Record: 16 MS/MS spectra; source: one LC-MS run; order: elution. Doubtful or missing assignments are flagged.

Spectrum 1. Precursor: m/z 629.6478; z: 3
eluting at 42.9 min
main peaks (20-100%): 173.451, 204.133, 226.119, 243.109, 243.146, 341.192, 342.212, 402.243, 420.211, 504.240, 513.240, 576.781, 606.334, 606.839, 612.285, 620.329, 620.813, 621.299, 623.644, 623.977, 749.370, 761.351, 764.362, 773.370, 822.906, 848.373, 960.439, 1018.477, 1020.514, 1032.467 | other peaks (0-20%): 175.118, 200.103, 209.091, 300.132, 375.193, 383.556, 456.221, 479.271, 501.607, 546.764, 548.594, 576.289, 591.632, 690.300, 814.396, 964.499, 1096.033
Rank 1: NKVHC[+58.0055]NIGTIGHVDHGK 0.90
Organism: [Clostridium] asparagiforme
Measured neutral mass: 1885.922 Da
Marked peaks: 204.133 [y2]; 226.119 [b2-NH3]; 243.146 [b2]; 341.192 [y3]; 342.212 [b3]; 375.193 [y7++]; 456.221 [y4]; 479.271 [b4]; 504.240 [b9-H2O++]; 513.240 [b9++]; 591.632 [y16+++]; 623.644 [p-H2O+++]; 623.977 [p-NH3+++]; 749.370 [y7]; 764.362 [y14-H2O++]; 773.370 [y14++]; 814.396 [y15-NH3++]; 822.906 [y15++]; 1020.514 [y10]

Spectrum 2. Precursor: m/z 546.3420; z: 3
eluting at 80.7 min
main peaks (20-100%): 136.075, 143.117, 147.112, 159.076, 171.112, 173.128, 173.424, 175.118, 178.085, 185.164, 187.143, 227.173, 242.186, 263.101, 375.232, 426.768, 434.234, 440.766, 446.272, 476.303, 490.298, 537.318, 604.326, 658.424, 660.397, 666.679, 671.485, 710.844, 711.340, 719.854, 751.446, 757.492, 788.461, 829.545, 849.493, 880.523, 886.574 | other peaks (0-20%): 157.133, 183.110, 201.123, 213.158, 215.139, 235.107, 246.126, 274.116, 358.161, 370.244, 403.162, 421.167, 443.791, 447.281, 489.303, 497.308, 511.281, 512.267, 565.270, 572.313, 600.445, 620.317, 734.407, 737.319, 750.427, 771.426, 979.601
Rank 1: KAGLKPDAVVLVATVR 0.90
Organism: Enterocloster citroniae
Measured neutral mass: 1636.004 Da
Order not fixed by the main ion series: K1-L4, K5-V9, L11-V12, T14-V15
Marked peaks: 175.118 [y1]; 183.110 [b2-NH3]; 370.244 [b4]; 375.232 [y3]; 440.766 [b9++]; 446.272 [y4]; 490.298 [b10++]; 658.424 [y6]; 757.492 [y7]; 880.523 [b9]; 979.601 [b10]

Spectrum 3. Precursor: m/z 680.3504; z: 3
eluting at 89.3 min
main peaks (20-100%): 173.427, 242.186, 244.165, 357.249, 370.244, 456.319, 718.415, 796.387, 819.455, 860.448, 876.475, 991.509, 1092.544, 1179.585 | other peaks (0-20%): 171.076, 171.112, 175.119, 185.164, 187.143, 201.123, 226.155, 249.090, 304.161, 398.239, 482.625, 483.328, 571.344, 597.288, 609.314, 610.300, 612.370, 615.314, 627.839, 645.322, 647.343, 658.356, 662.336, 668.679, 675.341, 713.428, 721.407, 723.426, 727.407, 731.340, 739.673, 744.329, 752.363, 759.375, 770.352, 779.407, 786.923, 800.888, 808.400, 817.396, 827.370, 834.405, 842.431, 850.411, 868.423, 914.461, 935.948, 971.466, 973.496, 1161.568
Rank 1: LKQIETM(+15.99)STDGTFDVLPK 0.99
Organism: Enterocloster citroniae
Measured neutral mass: 2038.029 Da
Order not fixed by the main ion series: L1-K2, T6-M7, P17-K18
Marked peaks: 226.155 [y2-H2O]; 242.186 [b2]; 244.165 [y2]; 249.090 [int(TM(+15.99))]; 357.249 [y3]; 370.244 [b3]; 456.319 [y4]; 483.328 [b4]; 571.344 [y5]; 612.370 [b5]; 718.415 [y6]; 770.352 [y14-NH3++]; 819.455 [y7]; 860.448 [b7]; 876.475 [y8]; 973.496 [y9-H2O]; 991.509 [y9]; 1092.544 [y10]; 1161.568 [y11-H2O]; 1179.585 [y11]

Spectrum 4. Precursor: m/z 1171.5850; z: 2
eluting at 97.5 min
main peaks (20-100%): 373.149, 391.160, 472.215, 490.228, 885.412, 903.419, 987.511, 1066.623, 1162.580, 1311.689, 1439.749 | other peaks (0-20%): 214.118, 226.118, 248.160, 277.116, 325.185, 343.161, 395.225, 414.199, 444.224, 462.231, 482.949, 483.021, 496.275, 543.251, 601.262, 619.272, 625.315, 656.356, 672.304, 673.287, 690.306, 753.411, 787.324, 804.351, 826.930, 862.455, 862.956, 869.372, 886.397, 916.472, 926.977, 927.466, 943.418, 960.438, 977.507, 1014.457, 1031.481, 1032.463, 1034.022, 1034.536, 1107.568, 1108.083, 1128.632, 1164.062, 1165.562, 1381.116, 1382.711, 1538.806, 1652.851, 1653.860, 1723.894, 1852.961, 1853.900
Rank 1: EFNVEANVGAPQVAYKETFTK 0.99
Measured neutral mass: 2341.155 Da
Order not fixed by the main ion series: E1-F2, P11-V13, T20-K21
Marked peaks: 214.118 [int(NV)]; 226.118 [int(PQ)]; 248.160 [y2]; 277.116 [b2]; 325.185 [int(PQV)]; 343.161 [int(NVE)]; 373.149 [b3-H2O]; 391.160 [b3]; 395.225 [y3]; 414.199 [int(NVEA)]; 462.231 [a4]; 472.215 [b4-H2O]; 490.228 [b4]; 496.275 [y4]; 601.262 [b5-H2O]; 619.272 [b5]; 625.315 [y5]; 656.356 [y11++]; 672.304 [b6-H2O]; 673.287 [b6-NH3]; 690.306 [b6]; 753.411 [y6]; 787.324 [b7-NH3]; 804.351 [b7]; 826.930 [y15++]; 862.455 [y16++]; 862.956 [y16++ isotope]; 885.412 [b8-H2O]; 886.397 [b8-NH3]; 903.419 [b8]; 916.472 [y7]; 926.977 [y17++]; 943.418 [b9-NH3]; 960.438 [b9]; 987.511 [y8]; 1014.457 [b10-NH3]; 1031.481 [b10]; 1162.580 [p-H2O++]; 1311.689 [y11]; 1382.711 [y12]; 1439.749 [y13]; 1538.806 [y14]; 1652.851 [y15]; 1653.860 [y15 isotope]; 1723.894 [y16]; 1852.961 [y17]

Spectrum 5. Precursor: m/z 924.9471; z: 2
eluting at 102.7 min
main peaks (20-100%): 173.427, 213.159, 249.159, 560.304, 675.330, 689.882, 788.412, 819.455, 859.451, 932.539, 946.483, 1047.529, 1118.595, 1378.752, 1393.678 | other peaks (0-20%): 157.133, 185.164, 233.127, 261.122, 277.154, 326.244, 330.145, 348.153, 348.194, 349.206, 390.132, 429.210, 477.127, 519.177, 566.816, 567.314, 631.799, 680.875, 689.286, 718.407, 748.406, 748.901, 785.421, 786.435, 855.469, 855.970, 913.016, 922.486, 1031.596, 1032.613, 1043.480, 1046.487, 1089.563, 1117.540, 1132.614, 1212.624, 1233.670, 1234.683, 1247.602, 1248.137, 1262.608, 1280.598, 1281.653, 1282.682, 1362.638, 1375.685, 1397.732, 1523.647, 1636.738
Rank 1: VLLC[+58.0055]DEATSALDPNTTK 0.90
Measured neutral mass: 1847.880 Da
Marked peaks: 185.164 [a2]; 213.159 [b2]; 326.244 [b3]; 349.206 [y3]; 390.132 [int(LC[+58.0055]D)]; 477.127 [int(C[+58.0055]DEA)]; 519.177 [int(LC[+58.0055]DE)]; 560.304 [y5]; 675.330 [y6]; 788.412 [y7]; 859.451 [y8]; 946.483 [y9]; 1043.480 [b10-H2O]; 1047.529 [y10]; 1247.602 [y12]; 1362.638 [y13]; 1523.647 [y14]; 1636.738 [y15]
Likely interfering peptide: YIASETGKDVSELPYSVLTSDQLKK/3 at m/z 924.48, with 277.154 [b2]; 718.407 [y6]; 819.455 [y7]; 932.539 [y8]; 1280.598 [b12]; 1378.752 [y12]; 1393.678 [b13]

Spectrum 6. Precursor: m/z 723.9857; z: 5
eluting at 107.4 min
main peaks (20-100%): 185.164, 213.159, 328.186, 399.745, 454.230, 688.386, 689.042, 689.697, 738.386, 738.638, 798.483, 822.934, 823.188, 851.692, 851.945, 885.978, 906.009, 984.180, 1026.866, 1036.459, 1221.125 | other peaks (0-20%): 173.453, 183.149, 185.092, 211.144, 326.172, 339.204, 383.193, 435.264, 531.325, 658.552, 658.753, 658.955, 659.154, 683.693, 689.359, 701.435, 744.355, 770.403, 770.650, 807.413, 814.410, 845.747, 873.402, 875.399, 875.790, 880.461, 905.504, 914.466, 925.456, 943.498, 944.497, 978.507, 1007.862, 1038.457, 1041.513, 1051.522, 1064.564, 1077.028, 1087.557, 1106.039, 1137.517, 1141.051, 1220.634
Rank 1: VIDPLGAPIDGKGPIASEDYRPIENEAPGIIDRK 0.90
Organism: [Clostridium] asparagiforme
Measured neutral mass: 3614.892 Da
Order not fixed by the main ion series: V1-I2, P8-D10, G11-K12, G13-A16, S17-E18, Y20-E26, G29-I30, I31-K34
Marked peaks: 185.164 [a2]; 213.159 [b2]; 326.172 [int(IDP)]; 328.186 [b3]; 339.204 [int(PLGA)]; 383.193 [int(DPLG)]; 399.745 [y7++]; 435.264 [y8++]; 454.230 [int(PIEN)]; 531.325 [y4]; 658.552 [y31^5]; 658.753 [y31^5 isotope]; 658.955 [y31^5 2nd isotope]; 659.154 [y31^5 3rd isotope]; 701.435 [y6]; 798.483 [y7]; 875.790 [y24+++]; 885.978 [y15++]; 943.498 [y16++]; 984.180 [y27+++]; 1007.862 [y28+++]; 1026.866 [y29+++]; 1051.522 [y18++]; 1064.564 [y30+++]; 1220.634 [y22++]; 1221.125 [y22++ isotope]

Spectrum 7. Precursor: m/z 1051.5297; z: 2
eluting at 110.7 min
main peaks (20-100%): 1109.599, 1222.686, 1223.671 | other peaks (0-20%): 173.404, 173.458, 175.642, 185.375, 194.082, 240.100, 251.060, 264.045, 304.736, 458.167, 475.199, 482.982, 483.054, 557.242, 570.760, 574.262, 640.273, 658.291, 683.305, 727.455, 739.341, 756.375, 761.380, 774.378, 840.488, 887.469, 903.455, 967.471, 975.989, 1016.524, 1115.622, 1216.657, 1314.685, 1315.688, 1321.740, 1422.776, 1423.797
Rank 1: (+42.01)-M(+15.99)NYNVTVIPGDGIGPEIVR 0.65
Measured neutral mass: 2101.045 Da
Marked peaks: 840.488 [y8]; 1109.599 [y11]; 1222.686 [y12]; 1321.740 [y13]; 1422.776 [y14]

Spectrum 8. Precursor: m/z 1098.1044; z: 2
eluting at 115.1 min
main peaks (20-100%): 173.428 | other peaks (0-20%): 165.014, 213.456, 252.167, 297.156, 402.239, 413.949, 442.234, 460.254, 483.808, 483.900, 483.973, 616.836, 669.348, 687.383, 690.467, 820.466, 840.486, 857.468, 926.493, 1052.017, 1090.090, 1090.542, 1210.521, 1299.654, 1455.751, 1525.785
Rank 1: NVNLDIKEGEILGIGGLAGQGK 0.90
Organism: Enterocloster hominis
Measured neutral mass: 2194.194 Da
Order not fixed by the main ion series: N1-D5, K7-E8, G9-L12, G13-I14, G15-L17, A18-K22
Marked peaks: 460.254 [y5]; 669.348 [b6]; 687.383 [y8]; 820.466 [y17++]; 857.468 [y10]; 926.493 [b8]

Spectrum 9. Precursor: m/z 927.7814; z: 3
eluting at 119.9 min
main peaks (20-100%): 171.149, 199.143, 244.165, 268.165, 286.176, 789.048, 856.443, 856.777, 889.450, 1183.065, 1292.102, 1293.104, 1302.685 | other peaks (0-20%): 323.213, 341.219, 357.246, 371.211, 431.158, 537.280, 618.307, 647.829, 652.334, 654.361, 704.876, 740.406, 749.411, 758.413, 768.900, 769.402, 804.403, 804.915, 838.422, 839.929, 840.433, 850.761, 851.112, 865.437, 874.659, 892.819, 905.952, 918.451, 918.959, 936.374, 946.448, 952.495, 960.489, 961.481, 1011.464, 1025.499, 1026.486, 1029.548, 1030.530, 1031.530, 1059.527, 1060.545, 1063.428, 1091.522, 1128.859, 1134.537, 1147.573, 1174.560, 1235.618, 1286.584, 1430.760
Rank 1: VVSMPSMDVFEEQPEEYKEAVLPK 0.90
Organism: Enterocloster citroniae
Measured neutral mass: 2780.322 Da
Order not fixed by the main ion series: S6-M7, D8-V9, F10-E12, P14-V21, P23-K24
Marked peaks: 171.149 [a2]; 199.143 [b2]; 244.165 [y2]; 268.165 [b3-H2O]; 286.176 [b3]; 357.246 [y3]; 431.158 [int(PSMD)]; 918.451 [y15++]; 918.959 [y15++ isotope]; 946.448 [b9]; 1025.499 [y17++]; 1134.537 [y19++]; 1174.560 [y20-NH3++]; 1183.065 [y20++]; 1292.102 [y22++]; 1302.685 [y11]; 1430.760 [y12]

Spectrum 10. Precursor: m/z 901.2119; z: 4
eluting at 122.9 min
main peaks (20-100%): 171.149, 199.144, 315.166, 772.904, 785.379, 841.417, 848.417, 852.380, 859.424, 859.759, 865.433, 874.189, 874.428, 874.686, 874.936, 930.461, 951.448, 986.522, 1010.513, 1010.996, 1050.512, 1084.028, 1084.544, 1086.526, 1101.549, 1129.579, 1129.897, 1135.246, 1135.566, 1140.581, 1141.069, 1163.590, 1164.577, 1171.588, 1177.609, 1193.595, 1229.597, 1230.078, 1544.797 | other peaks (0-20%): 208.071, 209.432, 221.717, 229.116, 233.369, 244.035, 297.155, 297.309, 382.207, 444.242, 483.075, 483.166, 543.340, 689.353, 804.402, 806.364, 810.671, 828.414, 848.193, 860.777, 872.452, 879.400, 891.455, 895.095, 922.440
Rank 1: VVEDDPVLHPDVLTTLDAQPGQVLVVC[+58.0055]EETGKK 0.90
Organism: Enterocloster citroniae
Measured neutral mass: 3600.818 Da
Marked peaks: 171.149 [a2]; 199.144 [b2]; 297.155 [int(AQP)]; 382.207 [int(PGQV)]; 772.904 [y14++]; 828.414 [y15-NH3++]; 852.380 [y7]; 872.452 [b16++]; 951.448 [y8]; 986.522 [y18++]; 1050.512 [y9]; 1101.549 [b10]; 1135.246 [y31+++]; 1135.566 [y21-NH3++]; 1163.590 [y10]; 1544.797 [y14]

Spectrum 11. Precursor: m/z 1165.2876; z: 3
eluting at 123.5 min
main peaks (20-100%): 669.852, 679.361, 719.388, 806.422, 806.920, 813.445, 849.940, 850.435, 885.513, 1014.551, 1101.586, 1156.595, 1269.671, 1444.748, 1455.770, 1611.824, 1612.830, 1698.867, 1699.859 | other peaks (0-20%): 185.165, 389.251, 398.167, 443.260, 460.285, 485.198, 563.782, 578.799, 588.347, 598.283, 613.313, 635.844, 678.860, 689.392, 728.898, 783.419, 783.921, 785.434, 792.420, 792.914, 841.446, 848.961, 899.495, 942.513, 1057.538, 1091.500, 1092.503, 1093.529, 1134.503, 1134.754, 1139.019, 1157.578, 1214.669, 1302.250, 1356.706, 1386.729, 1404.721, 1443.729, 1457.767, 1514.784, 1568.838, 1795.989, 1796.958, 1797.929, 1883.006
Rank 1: VISLGSEGREGALSVIGAVSPAGGDISEPVTQATLR 0.99
Organism: [Clostridium] asparagiforme
Measured neutral mass: 3492.841 Da
Order not fixed by the main ion series: V1-E7, G8-R9, E10-A12, G24-D25, P29-V30, T34-R36
Marked peaks: 185.165 [a2]; 389.251 [y3]; 398.167 [int(PAGGD)]; 443.260 [y8++]; 460.285 [y4]; 578.799 [b12++]; 588.347 [y5]; 669.852 [b14-H2O++]; 678.860 [b14++]; 679.361 [b14++ isotope]; 689.392 [y6]; 719.388 [b15-H2O++]; 806.422 [y16++]; 806.920 [y16++ isotope]; 813.445 [b17++]; 848.961 [b18++]; 849.940 [y17++]; 850.435 [y17++ isotope]; 885.513 [y8]; 899.495 [b9]; 1014.551 [y9]; 1101.586 [y10]; 1156.595 [b12]; 1214.669 [y11]; 1269.671 [b13]; 1356.706 [b14]; 1386.729 [y13]; 1404.721 [y29++]; 1443.729 [y14]; 1444.748 [b31-H2O++]; 1455.770 [b15]; 1514.784 [y15]; 1568.838 [b16]; 1611.824 [y16]; 1612.830 [y16 isotope]; 1698.867 [y17]; 1699.859 [y17 isotope]; 1795.989 [b19]; 1797.929 [y18]; 1883.006 [b20]

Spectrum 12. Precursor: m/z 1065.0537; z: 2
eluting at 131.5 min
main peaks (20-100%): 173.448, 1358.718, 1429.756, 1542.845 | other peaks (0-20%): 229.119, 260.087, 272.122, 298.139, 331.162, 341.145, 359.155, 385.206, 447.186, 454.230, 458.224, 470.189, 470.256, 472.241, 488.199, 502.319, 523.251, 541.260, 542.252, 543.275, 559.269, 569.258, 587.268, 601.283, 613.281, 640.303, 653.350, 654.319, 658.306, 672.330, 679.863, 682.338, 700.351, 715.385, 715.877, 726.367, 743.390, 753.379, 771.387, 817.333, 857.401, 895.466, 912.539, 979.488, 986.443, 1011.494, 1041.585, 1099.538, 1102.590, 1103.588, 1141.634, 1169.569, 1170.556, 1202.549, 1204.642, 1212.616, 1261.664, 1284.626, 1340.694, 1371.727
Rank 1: EVSDGVIAPGYEPEALELLK 0.70; else EVSDGVIAPGYEPEALEILK 0.30
Leucine and isoleucine cannot be told apart here.
Measured neutral mass: 2128.093 Da
Marked peaks for the leading candidate: 229.119 [b2]; 260.087 [int(SDG)]; 272.122 [int(DGV)]; 298.139 [b3-H2O]; 359.155 [int(VSDG)]; 385.206 [int(DGVI)]; 447.186 [int(PGYE)]; 470.189 [b5-H2O]; 488.199 [b5]; 502.319 [y4]; 559.269 [a6]; 569.258 [b6-H2O]; 587.268 [b6]; 653.350 [int(PEALEL)]; 679.863 [y12++]; 682.338 [b7-H2O]; 700.351 [b7]; 715.385 [y13++]; 743.390 [a8]; 753.379 [b8-H2O]; 771.387 [b8]; 912.539 [y8]; 1041.585 [y9]; 1204.642 [y10]; 1261.664 [y11]; 1340.694 [y12-H2O]; 1358.718 [y12]; 1429.756 [y13]; 1542.845 [y14]

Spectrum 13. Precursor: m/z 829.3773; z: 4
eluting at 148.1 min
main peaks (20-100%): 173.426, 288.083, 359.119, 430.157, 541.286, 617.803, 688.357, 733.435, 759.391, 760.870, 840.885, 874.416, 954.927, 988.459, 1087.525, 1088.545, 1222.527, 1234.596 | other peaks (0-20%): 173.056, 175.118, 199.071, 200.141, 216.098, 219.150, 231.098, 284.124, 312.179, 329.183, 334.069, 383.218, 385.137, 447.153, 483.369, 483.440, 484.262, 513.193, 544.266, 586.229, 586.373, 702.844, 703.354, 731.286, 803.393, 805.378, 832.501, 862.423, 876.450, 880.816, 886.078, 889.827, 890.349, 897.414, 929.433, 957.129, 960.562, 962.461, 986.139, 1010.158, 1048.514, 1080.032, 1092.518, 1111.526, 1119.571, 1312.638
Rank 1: DGDAATEAYAKELADLC[+58.0055]DGIFVNDAFGTAHR 0.90
Measured neutral mass: 3313.480 Da
Marked peaks: 173.056 [b2]; 175.118 [y1]; 200.141 [int(AK)]; 231.098 [int(TE)]; 288.083 [b3]; 312.179 [y2]; 329.183 [int(AKE)]; 334.069 [int(C[+58.0055]DG)]; 359.119 [b4]; 383.218 [y3]; 430.157 [b5]; 447.153 [int(LC[+58.0055]DG)]; 484.262 [y4]; 513.193 [b6-H2O]; 541.286 [y5]; 544.266 [y10++]; 617.803 [y11++]; 688.357 [y6]; 702.844 [y13++]; 731.286 [b8]; 759.391 [y7]; 840.885 [y15++]; 874.416 [y8]; 897.414 [y16++]; 954.927 [y17++]; 962.461 [y26+++]; 986.139 [y27+++]; 988.459 [y9]; 1087.525 [y10]; 1111.526 [y20++]; 1222.527 [b12]; 1234.596 [y11]

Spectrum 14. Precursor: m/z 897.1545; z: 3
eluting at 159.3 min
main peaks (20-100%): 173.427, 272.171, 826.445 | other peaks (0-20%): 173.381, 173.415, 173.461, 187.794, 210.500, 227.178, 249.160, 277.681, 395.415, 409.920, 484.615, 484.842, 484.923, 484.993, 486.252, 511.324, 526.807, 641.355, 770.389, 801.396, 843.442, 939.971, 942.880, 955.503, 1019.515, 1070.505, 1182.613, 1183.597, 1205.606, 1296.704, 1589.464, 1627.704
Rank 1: VAIAGVLAMEPEVLILDEPTAGLDPR 0.90
Measured neutral mass: 2688.442 Da
Order not fixed by the main ion series: V1-V6, L7-L14, P19-D24, P25-R26
Marked peaks: 272.171 [y2]; 511.324 [b6]; 826.445 [y8]; 955.503 [y9]; 1070.505 [y10]; 1183.597 [y11]; 1296.704 [y12]

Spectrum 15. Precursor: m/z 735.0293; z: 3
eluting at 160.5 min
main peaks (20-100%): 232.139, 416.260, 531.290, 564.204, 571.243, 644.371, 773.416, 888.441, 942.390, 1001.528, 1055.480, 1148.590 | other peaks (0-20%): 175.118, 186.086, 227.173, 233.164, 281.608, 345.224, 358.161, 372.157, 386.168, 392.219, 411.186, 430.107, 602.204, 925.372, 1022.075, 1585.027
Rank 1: NAAENAPC[+58.0055]IIFIDEIDAIGR 0.90
Organism: [Clostridium] asparagiforme
Measured neutral mass: 2202.066 Da
Marked peaks: 175.118 [y1]; 186.086 [b2]; 227.173 [int(II)]; 232.139 [y2]; 345.224 [y3]; 358.161 [int(IDE)]; 372.157 [int(PC[+58.0055]I)]; 386.168 [b4]; 416.260 [y4]; 531.290 [y5]; 571.243 [b6]; 644.371 [y6]; 773.416 [y7]; 888.441 [y8]; 925.372 [b9-NH3]; 942.390 [b9]; 1001.528 [y9]; 1055.480 [b10]; 1148.590 [y10]

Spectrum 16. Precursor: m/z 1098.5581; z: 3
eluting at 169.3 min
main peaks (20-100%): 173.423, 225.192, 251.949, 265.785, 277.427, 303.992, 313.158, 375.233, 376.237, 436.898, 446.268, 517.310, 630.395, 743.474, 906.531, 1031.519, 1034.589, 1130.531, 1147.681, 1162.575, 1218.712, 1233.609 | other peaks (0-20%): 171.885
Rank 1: KLATSVGDEGGFAPDLGSDEEAIQYILAAVTR 0.90
Organism: Enterocloster citroniae
Measured neutral mass: 3292.652 Da
Order not fixed by the main ion series: K1-F12, P14-E21, V30-R32
Marked peaks: 375.233 [y3]; 446.268 [y4]; 517.310 [y5]; 630.395 [y6]; 743.474 [y7]; 906.531 [y8]; 1034.589 [y9]; 1130.531 [b23++]; 1147.681 [y10]; 1162.575 [b12]; 1218.712 [y11]; 1233.609 [b13]

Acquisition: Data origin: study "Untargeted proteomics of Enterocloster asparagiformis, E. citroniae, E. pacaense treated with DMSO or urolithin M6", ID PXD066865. Experimental condition: material: cell lysate; treatment: vehicle (DMSO); time: 4 h. The enzyme used for digestion was trypsin. The instrument used was Orbitrap Fusion.